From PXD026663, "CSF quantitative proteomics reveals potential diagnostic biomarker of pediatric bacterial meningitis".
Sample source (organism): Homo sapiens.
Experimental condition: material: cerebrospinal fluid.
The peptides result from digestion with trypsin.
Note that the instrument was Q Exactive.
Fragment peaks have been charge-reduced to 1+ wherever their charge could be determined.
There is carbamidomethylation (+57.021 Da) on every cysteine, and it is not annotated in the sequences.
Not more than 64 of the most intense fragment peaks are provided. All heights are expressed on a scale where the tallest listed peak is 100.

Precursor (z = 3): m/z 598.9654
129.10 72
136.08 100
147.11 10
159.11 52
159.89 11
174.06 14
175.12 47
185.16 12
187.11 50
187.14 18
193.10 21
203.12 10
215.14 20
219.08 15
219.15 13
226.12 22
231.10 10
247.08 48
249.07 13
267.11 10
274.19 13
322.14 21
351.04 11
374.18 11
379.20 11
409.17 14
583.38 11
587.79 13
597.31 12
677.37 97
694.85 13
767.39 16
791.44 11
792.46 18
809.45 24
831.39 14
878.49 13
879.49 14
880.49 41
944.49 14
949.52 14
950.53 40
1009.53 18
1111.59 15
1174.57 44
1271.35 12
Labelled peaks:
175.12: y(1) +R
274.19: y(2) +V
597.31: y(4) +HW
831.39: y(6) +SM(+15.99)
944.49: y(7) +L
1174.57: y(9) +TE
587.79: y(9)(2+)
694.85: y(11)(2+) +TL
187.11: b(2) +VS
767.39: y(12)-H2O(2+)
226.12: b(3)-H2O
159.11: a(2)
322.14: int(GYT)
409.17: int(SGYT)
136.08: Imm-Y
Hits:
- VSGYTLTELSM(+15.99)HWVR, probability 99%
Modified residues: oxidation on M11
Chemical formula: C80H123N21O24S
Theoretical neutral mass: 1793.8771 Da
Precursor error: -1.5 ppm
Matched intensity: 40%
Bond coverage: 8 of 14
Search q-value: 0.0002
Organism: Homo sapiens
Stretches of unproven order: V1-S2, G3-Y4, T5-L6, T7-E8, S10-M11, H12-W13